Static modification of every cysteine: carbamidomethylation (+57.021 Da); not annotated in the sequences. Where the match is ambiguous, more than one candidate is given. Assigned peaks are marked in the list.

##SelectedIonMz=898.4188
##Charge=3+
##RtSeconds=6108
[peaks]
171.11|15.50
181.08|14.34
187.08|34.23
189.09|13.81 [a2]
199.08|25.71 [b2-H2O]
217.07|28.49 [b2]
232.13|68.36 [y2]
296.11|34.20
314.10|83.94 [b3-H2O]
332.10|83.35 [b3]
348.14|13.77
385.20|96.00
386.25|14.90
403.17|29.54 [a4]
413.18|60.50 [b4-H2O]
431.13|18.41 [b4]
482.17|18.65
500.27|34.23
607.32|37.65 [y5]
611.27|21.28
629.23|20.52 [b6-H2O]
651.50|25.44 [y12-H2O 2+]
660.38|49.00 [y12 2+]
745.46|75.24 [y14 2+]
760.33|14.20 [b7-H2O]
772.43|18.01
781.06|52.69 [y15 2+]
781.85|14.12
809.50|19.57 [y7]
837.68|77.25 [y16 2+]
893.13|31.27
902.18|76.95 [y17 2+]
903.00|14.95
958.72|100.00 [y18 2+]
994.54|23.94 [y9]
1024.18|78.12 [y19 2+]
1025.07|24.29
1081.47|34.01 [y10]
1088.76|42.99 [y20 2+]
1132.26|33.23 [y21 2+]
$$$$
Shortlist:
- ESDVSEMLELAGLHTSGQSDLFDGR, probability 0.99
Modifications: none; Molecular formula: C112H177N31O44S; Error: +2.2 ppm; Matched intensity: 75%; Backbone bonds with an ion: 16 of 24; From protein: DNA-directed RNA polymerase subunit beta (rpoB, A0ABU5LLR7); Location: 1229-1253; Residues whose order the peaks leave open: E1-S2, G12-L13, H14-T15, G17-Q18, S19-D20, L21-D23, G24-R25

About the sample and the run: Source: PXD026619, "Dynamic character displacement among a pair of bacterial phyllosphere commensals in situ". Species in the dataset: Rhizobium sp. Leaf68 and Sphingomonas sp. Leaf257. Digested with trypsin. Data were collected with HCD fragmentation on Orbitrap Fusion. Fragments were measured at unit resolution, so match them within 0.5 m/z.